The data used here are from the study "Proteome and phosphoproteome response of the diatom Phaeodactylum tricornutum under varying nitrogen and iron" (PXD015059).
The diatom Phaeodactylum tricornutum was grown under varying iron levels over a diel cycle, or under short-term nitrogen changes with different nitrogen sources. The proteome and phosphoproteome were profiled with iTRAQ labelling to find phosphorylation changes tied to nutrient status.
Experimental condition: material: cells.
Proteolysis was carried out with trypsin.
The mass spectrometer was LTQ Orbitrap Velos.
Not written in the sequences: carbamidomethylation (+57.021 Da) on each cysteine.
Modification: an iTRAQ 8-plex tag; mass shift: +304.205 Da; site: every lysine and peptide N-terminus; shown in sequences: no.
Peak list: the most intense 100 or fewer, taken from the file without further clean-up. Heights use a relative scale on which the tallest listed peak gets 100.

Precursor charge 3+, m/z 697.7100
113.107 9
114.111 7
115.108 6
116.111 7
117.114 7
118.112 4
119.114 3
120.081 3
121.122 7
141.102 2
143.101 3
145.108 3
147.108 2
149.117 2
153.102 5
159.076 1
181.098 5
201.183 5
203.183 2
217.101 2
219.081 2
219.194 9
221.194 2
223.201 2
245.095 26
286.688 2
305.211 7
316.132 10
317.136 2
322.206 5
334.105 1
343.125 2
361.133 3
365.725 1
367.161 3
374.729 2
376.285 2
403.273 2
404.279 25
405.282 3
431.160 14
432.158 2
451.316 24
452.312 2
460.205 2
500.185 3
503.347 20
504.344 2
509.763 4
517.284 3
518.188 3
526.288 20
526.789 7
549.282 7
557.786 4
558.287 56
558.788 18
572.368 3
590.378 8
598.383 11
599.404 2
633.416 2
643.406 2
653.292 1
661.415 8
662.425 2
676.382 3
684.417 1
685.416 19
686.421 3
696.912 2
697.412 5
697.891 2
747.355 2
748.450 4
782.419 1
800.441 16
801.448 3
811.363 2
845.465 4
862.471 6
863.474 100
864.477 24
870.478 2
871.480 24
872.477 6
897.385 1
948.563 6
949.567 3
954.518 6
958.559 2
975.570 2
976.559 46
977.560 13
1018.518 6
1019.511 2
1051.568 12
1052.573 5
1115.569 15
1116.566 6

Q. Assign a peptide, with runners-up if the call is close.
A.
#1 VVSASDIPM(ox)ADSFK, probability 99%

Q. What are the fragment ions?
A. 113.107 = tag reporter, 114.111 = tag reporter, 115.108 = tag reporter, 116.111 = tag reporter, 117.114 = tag reporter, 118.112 = tag reporter, 119.114 = tag reporter, 121.122 = tag reporter, 159.076 = internal SA, 217.101 = internal PM(ox)-CO, 219.081 = internal M(ox)A, 245.095 = internal PM(ox), 305.211 = whole tag, 316.132 = internal PM(ox)A, 317.136 = internal PM(ox)A isotope, 334.105 = internal M(ox)AD, 361.133 = internal SASD, 376.285 = a(1), 404.279 = b(1), 405.282 = b(1) isotope, 431.160 = internal PM(ox)AD, 451.316 = y(1), 503.347 = b(2), 509.763 = y(6)²⁺, 518.188 = internal PM(ox)ADS, 526.288 = y(7)-CH4SO²⁺, 526.789 = y(7)-CH4SO²⁺ isotope, 549.282 = y(7)-H2O²⁺, 558.287 = y(7)²⁺, 558.788 = y(7)²⁺ isotope, 572.368 = b(3)-H2O, 590.378 = b(3), 598.383 = y(2), 643.406 = b(4)-H2O, 661.415 = b(4), 676.382 = p-CH4SO³⁺, 685.416 = y(3), 686.421 = y(3) isotope, 748.450 = b(5), 800.441 = y(4), 801.448 = y(4) isotope, 845.465 = b(6)-H2O, 863.474 = b(6), 864.477 = b(6) isotope, 871.480 = y(5), 872.477 = y(5) isotope, 948.563 = a(7), 949.567 = a(7) isotope, 954.518 = y(6)-CH4SO, 976.559 = b(7), 977.560 = b(7) isotope, 1018.518 = y(6), 1051.568 = y(7)-CH4SO, 1052.573 = y(7)-CH4SO isotope, 1115.569 = y(7), 1116.566 = y(7) isotope

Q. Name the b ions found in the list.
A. b1, b2, b3, b4, b5, b6 and b7.